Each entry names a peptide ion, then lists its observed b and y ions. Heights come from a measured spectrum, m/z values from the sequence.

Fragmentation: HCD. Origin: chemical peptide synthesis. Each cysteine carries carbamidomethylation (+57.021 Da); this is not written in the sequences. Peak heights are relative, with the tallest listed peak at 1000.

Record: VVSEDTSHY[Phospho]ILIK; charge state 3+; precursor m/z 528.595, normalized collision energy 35
```text
147.1128 [1000] = y1
199.1441 [280] = b2
260.1969 [380] = y2
373.2809 [100] = y3
433.7304 [90] = y6++
477.2464 [80] = y7++
486.3650 [80] = y4
527.7703 [130] = y8++
585.2838 [220] = y9++
649.8051 [70] = y10++
693.3210 [600] = y11++
729.3947 [220] = y5
866.4536 [130] = y6
1054.5333 [90] = y8
```

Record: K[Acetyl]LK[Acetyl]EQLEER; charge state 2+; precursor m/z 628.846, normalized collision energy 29
```text
175.1190 [180] = y1
284.1969 [300] = b2
304.1616 [140] = y2
433.2041 [120] = y3
454.3024 [210] = b3
487.2511 [130] = y7++
546.2882 [140] = y4
583.3450 [50] = b4
674.3468 [210] = y5
803.3893 [490] = y6
973.4949 [1000] = y7
1086.5790 [280] = y8
```

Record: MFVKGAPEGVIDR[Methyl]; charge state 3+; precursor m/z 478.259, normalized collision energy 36
```text
189.1346 [1000] = y1
279.1162 [250] = b2
304.1616 [270] = y2
378.1846 [40] = b3
400.2191 [70] = y7++
417.2456 [920] = y3
516.3140 [150] = y4
528.2958 [210] = y10++
573.3355 [880] = y5
634.3381 [260] = b6
702.3781 [240] = y6
799.4308 [520] = y7
927.4894 [420] = y9
```

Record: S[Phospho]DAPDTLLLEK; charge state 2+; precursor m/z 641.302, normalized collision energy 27
```text
147.1128 [40] = y1
276.1554 [40] = y2
283.0326 [150] = b2
354.0697 [220] = b3
389.2395 [60] = y3
464.7711 [630] = y8++
500.2897 [80] = y9++
502.3235 [60] = y4
615.4076 [30] = y5
716.4553 [60] = y6
831.4822 [80] = y7
928.5350 [1000] = y8
999.5721 [40] = y9
```

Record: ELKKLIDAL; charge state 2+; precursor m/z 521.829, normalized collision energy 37
```text
132.1019 [1000] = y1
203.1390 [540] = y2
243.1339 [70] = b2
318.1660 [60] = y3
371.2289 [50] = b3
400.7657 [30] = y7++
420.7631 [30] = b7++
431.2500 [20] = y4
456.2816 [70] = b8++
457.3077 [40] = y8++
499.3239 [100] = b4
544.3341 [20] = y5
612.4079 [190] = b5
672.4291 [150] = y6
725.4920 [130] = b6
800.5240 [190] = y7
840.5189 [40] = b7
911.5560 [70] = b8
913.6081 [10] = y8
```